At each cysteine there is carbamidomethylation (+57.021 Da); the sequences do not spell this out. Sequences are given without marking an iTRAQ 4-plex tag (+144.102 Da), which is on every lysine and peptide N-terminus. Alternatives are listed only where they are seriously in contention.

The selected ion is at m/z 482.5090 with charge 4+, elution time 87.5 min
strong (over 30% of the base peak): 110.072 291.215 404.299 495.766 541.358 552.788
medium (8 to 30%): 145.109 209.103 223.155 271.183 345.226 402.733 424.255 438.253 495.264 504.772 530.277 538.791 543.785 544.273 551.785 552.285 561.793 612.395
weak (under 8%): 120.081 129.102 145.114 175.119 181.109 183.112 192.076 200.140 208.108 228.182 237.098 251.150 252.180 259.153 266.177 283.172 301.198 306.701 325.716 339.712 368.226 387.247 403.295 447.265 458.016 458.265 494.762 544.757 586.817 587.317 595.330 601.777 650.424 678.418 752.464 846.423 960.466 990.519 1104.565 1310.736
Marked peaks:
291.215  y1 +K
404.299  y2 +L
541.358  y3 +H
271.183  y3^2+
612.395  y4 +A
306.701  y4^2+
259.153  b1 +N
266.177  b2^2+ +K
678.418  b3 +F
339.712  b3^2+
368.226  b4^2+ +G
544.757  b7^2+ +S(+79.97)AD
601.777  b8^2+ +N
402.733  b5-98^2+
438.253  b6-98^2+
990.519  b7-98
495.766  b7-98^2+
1104.565  b8-98
552.788  b8-98^2+
650.424  a3
458.016  prec-98^4+
181.109  internal-AH-28
209.103  internal-AH
223.155  internal-HL-28
251.150  internal-HL
110.072  immonium H
120.081  immonium F
145.109  intact tag
458.265  prec-98^4+ 13C
First choice: NKFGS(+79.97)ADNIAHLK - 0.99
Modified residues: phosphorylation on S5
Formula: C74[13C]9H136N22[15N]3O25P
Theoretical neutral mass: 1926.0090 Da
Mass error: -1.1 ppm
Observed mass: 1926.007 Da
Order not fixed by the main ion series: S5-D7

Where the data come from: This sample is of Mus musculus origin. Conditions of this sample: material: primary astrocytes; extract: singly phosphorylated peptides; fraction: 2. Protein cleavage by trypsin. Spectrometer: Q Exactive.